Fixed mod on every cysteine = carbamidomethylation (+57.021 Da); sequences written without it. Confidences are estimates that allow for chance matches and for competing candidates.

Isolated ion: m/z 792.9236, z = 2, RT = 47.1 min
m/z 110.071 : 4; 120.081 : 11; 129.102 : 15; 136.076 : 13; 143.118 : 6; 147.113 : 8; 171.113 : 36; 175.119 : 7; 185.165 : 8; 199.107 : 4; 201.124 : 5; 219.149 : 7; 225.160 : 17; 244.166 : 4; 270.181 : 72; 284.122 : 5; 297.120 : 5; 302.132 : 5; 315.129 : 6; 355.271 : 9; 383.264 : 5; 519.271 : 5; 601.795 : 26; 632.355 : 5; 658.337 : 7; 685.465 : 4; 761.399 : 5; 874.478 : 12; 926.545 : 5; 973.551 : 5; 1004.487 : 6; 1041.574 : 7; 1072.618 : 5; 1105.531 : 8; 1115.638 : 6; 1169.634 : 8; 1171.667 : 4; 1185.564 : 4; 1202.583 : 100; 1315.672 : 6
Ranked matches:
- VAVIPTNEELAICR, 0.99
Elemental formula: C68H117N19O22S
Matched intensity: 65%
Bonds covered: 9 of 13
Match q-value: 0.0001
Residues whose order the peaks leave open: V1-A2, N7-E8, A11-C13
Fragment ions: 143.118 (a(2)+); 171.113 (b(2)+); 175.119 (y(1)+); 199.107 (int. PT); 270.181 (b(3)+); 355.271 (a(4)+); 383.264 (b(4)+); 519.271 (y(4)+); 601.795 (y(10)++); 632.355 (y(5)+); 658.337 (y(11)++); 761.399 (y(6)+); 1004.487 (y(8)+); 1105.531 (y(9)+); 1185.564 (y(10)-NH3+); 1202.583 (y(10)+); 1315.672 (y(11)+)

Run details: The protease used was trypsin.